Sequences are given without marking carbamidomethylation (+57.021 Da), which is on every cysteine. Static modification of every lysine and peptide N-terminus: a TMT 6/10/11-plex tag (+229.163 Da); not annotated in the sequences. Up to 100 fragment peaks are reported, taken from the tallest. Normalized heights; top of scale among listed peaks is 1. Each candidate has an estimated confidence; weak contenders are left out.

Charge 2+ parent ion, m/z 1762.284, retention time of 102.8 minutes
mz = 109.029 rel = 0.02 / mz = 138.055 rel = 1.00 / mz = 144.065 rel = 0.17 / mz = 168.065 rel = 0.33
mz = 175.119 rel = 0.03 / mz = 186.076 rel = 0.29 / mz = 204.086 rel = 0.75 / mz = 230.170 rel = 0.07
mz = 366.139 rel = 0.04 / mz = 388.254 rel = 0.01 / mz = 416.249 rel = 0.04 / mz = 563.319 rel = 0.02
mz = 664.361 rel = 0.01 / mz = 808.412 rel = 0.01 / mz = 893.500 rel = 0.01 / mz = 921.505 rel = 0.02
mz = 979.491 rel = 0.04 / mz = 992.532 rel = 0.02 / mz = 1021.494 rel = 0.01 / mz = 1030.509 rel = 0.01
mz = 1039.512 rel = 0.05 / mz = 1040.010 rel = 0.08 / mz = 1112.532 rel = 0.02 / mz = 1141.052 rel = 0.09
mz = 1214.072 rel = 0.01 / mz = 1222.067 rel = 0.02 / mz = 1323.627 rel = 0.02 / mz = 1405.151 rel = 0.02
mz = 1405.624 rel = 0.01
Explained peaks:
  175.119 y1
  416.249 b1
  563.319 b2
  664.361 b3
  808.412 b5
  921.505 b6
  992.532 b7
  388.254 a1
  893.500 a6
  138.055 oxonium HexNAc fragment
  144.065 oxonium HexNAc fragment
  168.065 oxonium HexNAc-2H2O
  186.076 oxonium HexNAc-H2O
  204.086 oxonium HexNAc
  366.139 oxonium HexHexNAc
  1039.512 Y1²⁺
  1112.532 Y1+Fuc²⁺
  1141.052 Y2²⁺
  1214.072 Y2+Fuc²⁺
  1222.067 Y3²⁺
  230.170 cleaved tag
  1040.010 Y1²⁺ iso1
Proposed sequence: WFTSGLASNSSWFR, glycosylated (about 1648 Da of glycan, composition uncertain), taking the precursor as the M+1 isotope peak [90%]

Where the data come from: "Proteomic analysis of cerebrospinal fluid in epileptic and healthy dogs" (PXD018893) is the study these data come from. Material from Canis lupus familiaris was analysed. CSF proteins (35 µg) reduced, alkylated, acetone-precipitated, trypsin-digested, TMT sixplex labelled with pooled internal standard; nanoLC on 50 cm PepMap C18, 120 min gradient, Q Exactive Plus positive mode DDA Top8 with HCD. Digestion was done with trypsin. Acquisition instrument: Q Exactive Plus.